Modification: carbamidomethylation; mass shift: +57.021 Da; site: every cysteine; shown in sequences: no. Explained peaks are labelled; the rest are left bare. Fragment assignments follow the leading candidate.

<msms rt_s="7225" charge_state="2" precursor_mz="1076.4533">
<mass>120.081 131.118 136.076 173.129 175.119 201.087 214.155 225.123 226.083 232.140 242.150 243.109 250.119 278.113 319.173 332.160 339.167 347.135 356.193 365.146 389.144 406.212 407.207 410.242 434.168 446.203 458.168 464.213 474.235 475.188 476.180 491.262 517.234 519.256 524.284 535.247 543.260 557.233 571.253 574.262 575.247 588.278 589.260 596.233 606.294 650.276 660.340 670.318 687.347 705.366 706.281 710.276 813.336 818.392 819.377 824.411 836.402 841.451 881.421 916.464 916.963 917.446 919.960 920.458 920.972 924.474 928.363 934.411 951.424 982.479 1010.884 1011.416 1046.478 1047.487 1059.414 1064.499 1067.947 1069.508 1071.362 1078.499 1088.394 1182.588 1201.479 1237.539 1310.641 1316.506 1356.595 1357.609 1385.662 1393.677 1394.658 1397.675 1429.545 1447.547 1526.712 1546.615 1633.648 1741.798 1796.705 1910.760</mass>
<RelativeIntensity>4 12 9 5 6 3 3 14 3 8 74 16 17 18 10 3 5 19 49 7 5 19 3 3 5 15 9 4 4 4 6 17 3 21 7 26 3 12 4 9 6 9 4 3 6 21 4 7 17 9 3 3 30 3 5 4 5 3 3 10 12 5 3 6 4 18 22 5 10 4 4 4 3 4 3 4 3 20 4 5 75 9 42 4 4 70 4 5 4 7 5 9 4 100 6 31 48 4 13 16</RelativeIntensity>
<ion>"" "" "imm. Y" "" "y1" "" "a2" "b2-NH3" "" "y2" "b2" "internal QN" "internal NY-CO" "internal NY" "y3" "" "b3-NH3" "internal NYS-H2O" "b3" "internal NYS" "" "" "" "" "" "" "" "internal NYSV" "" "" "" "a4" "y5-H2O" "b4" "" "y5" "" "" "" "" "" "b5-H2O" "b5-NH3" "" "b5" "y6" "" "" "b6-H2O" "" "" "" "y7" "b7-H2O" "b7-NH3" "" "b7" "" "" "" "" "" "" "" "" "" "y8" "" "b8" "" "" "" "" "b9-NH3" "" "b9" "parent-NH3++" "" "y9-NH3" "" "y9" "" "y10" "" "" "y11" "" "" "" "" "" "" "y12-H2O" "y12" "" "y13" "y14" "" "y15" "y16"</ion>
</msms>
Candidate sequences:
1) IQNYSVMDICDYDESSGR (prob. 99%)
Modified residues: only the fixed ones; Elemental formula: C88H134N24O35S2; Precursor mass error: +1.7 ppm; Source protein: Dipeptidyl peptidase 4 (DPP4, P27487); Location: 319-336; Organism: Homo sapiens; Precursor neutral mass: 2150.892 Da

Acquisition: The specimen is from Homo sapiens. Sample details: material: prostate tissue, FFPE radical prostatectomy; extract: whole cell protein extract, FASP digest; method: super-SILAC spike-in, SAX fractionation, Q Exactive. The digest was prepared with trypsin. Ions fragmented via HCD.